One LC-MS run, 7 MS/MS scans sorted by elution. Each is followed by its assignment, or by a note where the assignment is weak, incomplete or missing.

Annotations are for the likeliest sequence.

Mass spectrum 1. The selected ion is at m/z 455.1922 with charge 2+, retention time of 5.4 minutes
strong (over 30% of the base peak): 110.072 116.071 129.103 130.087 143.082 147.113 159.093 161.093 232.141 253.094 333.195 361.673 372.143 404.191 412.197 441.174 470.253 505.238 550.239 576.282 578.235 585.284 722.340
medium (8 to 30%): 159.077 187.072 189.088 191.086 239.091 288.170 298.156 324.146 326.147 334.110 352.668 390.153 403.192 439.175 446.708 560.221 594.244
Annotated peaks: y2+ = 232.14, y4+ = 404.19, y5+ = 505.24, y6+ = 576.28, b2+ = 187.07, b3+ = 334.11, a2+ = 159.08
Call: GEM(ox)ATGN(deam)GR (moderate)

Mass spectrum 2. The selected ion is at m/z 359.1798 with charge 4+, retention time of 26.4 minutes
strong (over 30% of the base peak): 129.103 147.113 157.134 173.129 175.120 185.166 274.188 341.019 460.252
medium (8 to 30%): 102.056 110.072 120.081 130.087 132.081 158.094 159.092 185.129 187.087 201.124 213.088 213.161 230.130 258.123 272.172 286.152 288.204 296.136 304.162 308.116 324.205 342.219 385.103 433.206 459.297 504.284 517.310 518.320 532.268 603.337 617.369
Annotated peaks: none made
Call: no confident match

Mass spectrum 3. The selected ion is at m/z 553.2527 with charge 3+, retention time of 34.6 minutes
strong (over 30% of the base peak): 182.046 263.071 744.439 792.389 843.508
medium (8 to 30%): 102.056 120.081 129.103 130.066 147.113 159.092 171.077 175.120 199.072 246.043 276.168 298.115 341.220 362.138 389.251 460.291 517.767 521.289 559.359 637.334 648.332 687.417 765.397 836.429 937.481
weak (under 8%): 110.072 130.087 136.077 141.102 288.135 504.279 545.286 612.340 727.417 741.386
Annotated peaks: y1+ = 147.11, y3+ = 341.22, y6+ = 612.34, y7+ = 741.39, y1-H2O+ = 129.10, y1-NH3+ = 130.09, b3-H2O++ = 171.08, immonium E = 102.06, immonium W = 159.09
Call: DKDDQEWESPSPPK (moderate)

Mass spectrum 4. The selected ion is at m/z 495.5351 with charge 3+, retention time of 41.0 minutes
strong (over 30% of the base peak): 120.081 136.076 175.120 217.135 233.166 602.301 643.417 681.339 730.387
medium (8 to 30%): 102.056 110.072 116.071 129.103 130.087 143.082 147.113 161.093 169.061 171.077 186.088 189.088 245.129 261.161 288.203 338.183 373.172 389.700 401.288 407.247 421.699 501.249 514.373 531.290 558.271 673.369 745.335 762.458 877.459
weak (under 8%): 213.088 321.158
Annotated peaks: y1+ = 175.12, y2+ = 338.18, y3+ = 501.25, y4+ = 602.30, b2+ = 186.09, y2-NH3+ = 321.16, b2-NH3+ = 169.06, immonium E = 102.06, immonium Y = 136.08
Call: GQEVETSVTYYR with an iron(III) ion in place of three protons (+52.911 Da); the site is not settled (weak)

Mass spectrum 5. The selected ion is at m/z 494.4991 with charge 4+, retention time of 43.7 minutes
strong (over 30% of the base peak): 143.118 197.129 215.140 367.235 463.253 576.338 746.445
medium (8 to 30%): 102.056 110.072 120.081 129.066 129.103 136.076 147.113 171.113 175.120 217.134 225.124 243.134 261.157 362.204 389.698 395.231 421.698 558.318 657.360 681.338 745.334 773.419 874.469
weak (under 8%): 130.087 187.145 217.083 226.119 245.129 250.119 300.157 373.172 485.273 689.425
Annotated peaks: y1+ = 147.11, y6+ = 657.36, y14+++ = 485.27, y1-H2O+ = 129.10, y1-NH3+ = 130.09, immonium E = 102.06, immonium H = 110.07, immonium Y = 136.08
Call: DQN(deam)YPGAIAIHHPNVAEK (weak); DQ(deam)NYPGAIAIHHPNVAEK (very weak)
Same sequence; the site is what is uncertain.

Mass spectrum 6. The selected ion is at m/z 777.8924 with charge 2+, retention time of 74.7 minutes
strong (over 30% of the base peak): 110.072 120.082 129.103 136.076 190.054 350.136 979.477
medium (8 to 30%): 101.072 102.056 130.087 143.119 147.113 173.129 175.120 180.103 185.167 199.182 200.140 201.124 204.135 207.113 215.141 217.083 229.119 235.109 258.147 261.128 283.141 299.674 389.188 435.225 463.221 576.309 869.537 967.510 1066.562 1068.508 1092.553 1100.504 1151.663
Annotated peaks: y1+ = 147.11, y8+ = 979.48, y9+ = 1092.55, b2+ = 235.11, b3+ = 350.14, b4+ = 463.22, b5+ = 576.31, y1-H2O+ = 129.10, y1-NH3+ = 130.09, a2+ = 207.11, a4+ = 435.23, immonium E = 102.06, immonium Y = 136.08
Call: AYDLLPIENDTYK (strong)
Elemental formula: C71H107N15O24
Intensity explained: 47%
Cleavages seen: 5 of 12
Protein match: Syntaxin-binding protein 3 (STXBP3, O00186)
Species: Homo sapiens

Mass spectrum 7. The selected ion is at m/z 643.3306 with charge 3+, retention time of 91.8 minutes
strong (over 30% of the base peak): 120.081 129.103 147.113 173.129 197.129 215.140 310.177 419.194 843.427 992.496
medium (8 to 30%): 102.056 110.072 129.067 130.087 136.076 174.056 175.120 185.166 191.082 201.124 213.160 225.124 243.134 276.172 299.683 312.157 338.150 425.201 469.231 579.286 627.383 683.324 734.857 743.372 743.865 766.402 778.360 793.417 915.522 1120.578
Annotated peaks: y1+ = 147.11, y2+ = 310.18, y3+ = 425.20, y6+ = 766.40, y8+ = 992.50, y11++ = 743.37, y13++ = 843.43, b2+ = 243.13, y1-H2O+ = 129.10, y1-NH3+ = 130.09, y11-NH3++ = 734.86, b2-H2O+ = 225.12, b3-H2O+ = 312.16, a1+ = 102.06, a2+ = 215.14, internal IS-CO = 173.13, internal LV-CO = 185.17, internal IS = 201.12, internal LV = 213.16, internal FK = 276.17, internal SLW(diox) = 419.19, internal PEEL = 469.23, internal PEELVD = 683.32, immonium F = 120.08, immonium Y = 136.08
Call: EISLW(diox)FKPEELVDYK (strong)
Elemental formula: C91H134N18O28
Intensity explained: 78%
Cleavages seen: 7 of 14
Protein match: Nucleoside diphosphate kinase B (NME2, P22392)
Species: Homo sapiens

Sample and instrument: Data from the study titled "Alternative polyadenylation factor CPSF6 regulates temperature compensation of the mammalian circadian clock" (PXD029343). Origin (species): Homo sapiens. Sample details: strain: U-2 OS; material: cells. Enzyme: trypsin. The mass spectrometer used was Q Exactive HF, with HCD as the fragmentation method.